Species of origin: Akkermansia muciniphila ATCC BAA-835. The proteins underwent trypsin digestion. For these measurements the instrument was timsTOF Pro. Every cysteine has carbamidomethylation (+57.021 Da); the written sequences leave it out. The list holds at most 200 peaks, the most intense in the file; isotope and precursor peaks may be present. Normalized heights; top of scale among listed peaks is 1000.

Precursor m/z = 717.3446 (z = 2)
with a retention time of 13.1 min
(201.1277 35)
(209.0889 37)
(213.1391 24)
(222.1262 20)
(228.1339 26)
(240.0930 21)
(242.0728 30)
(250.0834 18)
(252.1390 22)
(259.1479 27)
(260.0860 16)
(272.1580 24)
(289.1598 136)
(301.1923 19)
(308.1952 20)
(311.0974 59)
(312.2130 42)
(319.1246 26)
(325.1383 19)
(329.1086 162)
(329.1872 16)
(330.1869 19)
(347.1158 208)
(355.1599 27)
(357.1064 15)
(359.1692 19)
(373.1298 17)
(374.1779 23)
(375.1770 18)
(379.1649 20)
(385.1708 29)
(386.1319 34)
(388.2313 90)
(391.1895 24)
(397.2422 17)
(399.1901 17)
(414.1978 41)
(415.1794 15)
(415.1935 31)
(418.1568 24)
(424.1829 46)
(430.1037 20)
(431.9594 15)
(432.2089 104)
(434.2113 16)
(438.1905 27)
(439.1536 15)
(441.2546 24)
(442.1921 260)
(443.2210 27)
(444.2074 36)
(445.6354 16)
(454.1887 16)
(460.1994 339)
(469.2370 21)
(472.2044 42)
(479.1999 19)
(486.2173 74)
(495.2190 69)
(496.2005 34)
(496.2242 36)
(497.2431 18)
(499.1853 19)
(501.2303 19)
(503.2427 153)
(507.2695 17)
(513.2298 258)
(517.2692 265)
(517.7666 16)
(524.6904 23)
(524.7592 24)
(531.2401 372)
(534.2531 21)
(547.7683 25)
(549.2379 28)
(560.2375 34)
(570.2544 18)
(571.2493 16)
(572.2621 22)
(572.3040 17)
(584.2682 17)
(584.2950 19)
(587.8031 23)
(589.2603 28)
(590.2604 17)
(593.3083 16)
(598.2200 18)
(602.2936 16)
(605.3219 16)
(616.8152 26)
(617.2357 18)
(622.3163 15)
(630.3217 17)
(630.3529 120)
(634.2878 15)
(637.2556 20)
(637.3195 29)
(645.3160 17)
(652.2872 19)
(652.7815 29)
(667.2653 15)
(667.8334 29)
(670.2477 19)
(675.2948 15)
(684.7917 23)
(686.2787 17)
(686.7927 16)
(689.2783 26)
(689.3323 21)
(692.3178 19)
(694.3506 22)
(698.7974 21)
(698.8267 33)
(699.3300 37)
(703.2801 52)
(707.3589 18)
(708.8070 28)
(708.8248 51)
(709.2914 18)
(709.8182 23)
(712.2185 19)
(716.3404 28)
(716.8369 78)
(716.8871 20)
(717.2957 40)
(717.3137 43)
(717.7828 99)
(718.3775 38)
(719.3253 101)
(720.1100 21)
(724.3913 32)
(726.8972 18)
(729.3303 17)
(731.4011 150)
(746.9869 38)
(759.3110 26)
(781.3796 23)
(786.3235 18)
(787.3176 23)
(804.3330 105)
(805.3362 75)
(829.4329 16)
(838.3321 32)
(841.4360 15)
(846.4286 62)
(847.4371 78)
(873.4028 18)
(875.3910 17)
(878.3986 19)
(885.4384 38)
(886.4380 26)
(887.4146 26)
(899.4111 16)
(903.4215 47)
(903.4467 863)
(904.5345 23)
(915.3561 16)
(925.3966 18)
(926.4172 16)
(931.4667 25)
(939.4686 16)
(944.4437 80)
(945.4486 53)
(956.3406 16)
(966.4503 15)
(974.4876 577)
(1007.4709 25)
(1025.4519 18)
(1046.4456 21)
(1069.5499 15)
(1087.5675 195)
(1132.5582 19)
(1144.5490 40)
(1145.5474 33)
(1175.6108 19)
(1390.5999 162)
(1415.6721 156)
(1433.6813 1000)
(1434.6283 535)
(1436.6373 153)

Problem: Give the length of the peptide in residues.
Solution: 14 residues in total.

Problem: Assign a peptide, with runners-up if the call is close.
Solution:
  SDGSLAGDTIEVNR: 0.99

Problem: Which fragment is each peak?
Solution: precursor (1433.6813), y8 (903.4467), y9 (974.4876), b6 (531.2401), b5 (460.1994), y4 (517.2692), b5-H2O (442.1921), b6-H2O (513.2298), b4 (347.1158), y10 (1087.5675), b4-H2O (329.1086), a6 (503.2427), y6 (731.4011), y2 (289.1598), y5 (630.3529), b9 (804.3330), a5 (432.2089), y3 (388.2313), b9 isotope (805.3362), y7 (846.4286), b8 (703.2801), precursor-NH3++ (708.8248), y8-H2O (885.4384), b3-H2O (242.0728), y8-H2O++ (443.2210), a4 (319.1246), y8-H2O isotope (886.4380), internal-SLA (272.1580), y11++ (587.8031), b11 (1046.4456), b7-H2O (570.2544), b9-H2O (786.3235), b10-H2O (899.4111), b3 (260.0860), a8 (675.2948), y10-H2O (1069.5499)

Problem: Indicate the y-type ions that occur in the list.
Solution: y2, y3, y4, y5, y6, y7, y8, y9, y10 and y11.